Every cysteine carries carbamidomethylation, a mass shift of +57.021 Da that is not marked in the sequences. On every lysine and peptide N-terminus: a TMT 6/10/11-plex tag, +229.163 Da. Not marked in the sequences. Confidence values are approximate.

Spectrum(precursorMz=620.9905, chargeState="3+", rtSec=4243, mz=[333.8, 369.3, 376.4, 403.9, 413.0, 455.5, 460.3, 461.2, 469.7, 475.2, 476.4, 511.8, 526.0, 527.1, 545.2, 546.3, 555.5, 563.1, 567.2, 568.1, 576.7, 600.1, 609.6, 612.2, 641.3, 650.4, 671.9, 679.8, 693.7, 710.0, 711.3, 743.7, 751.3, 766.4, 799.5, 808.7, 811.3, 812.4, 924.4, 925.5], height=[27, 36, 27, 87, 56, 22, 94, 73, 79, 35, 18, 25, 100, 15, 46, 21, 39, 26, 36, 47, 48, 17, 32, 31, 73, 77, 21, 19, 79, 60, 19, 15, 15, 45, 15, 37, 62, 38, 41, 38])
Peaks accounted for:
b6^2	333.8
b7^2	369.3
b8^2	413.0
b9^2	469.7
b10^2	526.0
y4	563.1
b11^2	576.7
b13^2	751.3
b14-H2O^2	799.5
b14^2	808.7
y6	811.3
y6 isotope	812.4
y7	924.4
Proposed peptide: GHGAGGASILTFW(ox)DAR [fair]
Precursor neutral mass: 1859.950 Da

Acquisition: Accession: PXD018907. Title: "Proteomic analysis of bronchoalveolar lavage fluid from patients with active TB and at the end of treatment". Organism: Homo sapiens. Sample conditions: material: bronchoalveolar lavage fluid supernatant; mixed groups: active TB pretreatment and end of treatment in one TMT set; extract: albumin and IgG depleted, C18 StageTip fractionated peptides; fraction: fraction 7. Digestion of the proteins employed trypsin. The peptide ions were fragmented by CID; the mass spectrometer was Orbitrap Fusion Lumos. Fragment m/z values are accurate only to about 0.5.